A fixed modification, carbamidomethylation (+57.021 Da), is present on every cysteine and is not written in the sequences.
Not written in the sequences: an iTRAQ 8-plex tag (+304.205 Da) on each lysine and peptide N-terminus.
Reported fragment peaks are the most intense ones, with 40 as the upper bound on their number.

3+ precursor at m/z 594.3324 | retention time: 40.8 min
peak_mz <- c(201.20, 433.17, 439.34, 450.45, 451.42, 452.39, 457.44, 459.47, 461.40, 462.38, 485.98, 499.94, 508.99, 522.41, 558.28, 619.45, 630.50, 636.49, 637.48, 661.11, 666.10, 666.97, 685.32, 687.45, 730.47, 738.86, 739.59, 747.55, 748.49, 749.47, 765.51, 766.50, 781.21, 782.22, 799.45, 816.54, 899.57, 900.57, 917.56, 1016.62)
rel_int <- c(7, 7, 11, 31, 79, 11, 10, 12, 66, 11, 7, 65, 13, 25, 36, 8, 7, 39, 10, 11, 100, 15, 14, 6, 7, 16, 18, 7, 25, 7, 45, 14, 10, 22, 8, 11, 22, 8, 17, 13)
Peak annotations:
y1 +K	451.42
y2 +A	522.41
y3 +N	636.49
y4 +E	765.51
y5 2+ +V	433.17
y9 2+	661.11
b2 +GV	461.40
b3 +P	558.28
b4 +E	687.45
b5 +E	816.54
b6 +T	917.56
b6 2+	459.47
b7 +V	1016.62
b7 2+	508.99
b9 2+ +EN	630.50
b10 2+ +A	666.10
y3-NH3	619.45
y4-H2O	747.55
y4-NH3	748.49
b6-H2O	899.57
b6-H2O 2+	450.45
b7-H2O 2+	499.94
y1 isotope	452.39
b2 isotope	462.38
y3 isotope	637.48
y4-NH3 isotope	749.47
y4 isotope	766.50
b6-H2O isotope	900.57
Best candidate: GVPEETVENAK (confident, 99%)
Mods: only the fixed ones | Calculated mass: 1779.9828 Da | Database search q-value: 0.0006 | Order not shown by the fragments: G1-V2

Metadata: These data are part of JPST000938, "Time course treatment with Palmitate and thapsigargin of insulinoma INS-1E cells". Taxon: Rattus rattus. Experimental condition: material: INS-1E insulinoma cells; strain: INS-1E. Proteolytic enzyme: trypsin. Which instrument and fragmentation? LTQ Orbitrap Velos and CID. Expect fragment mass errors of up to 0.5 m/z.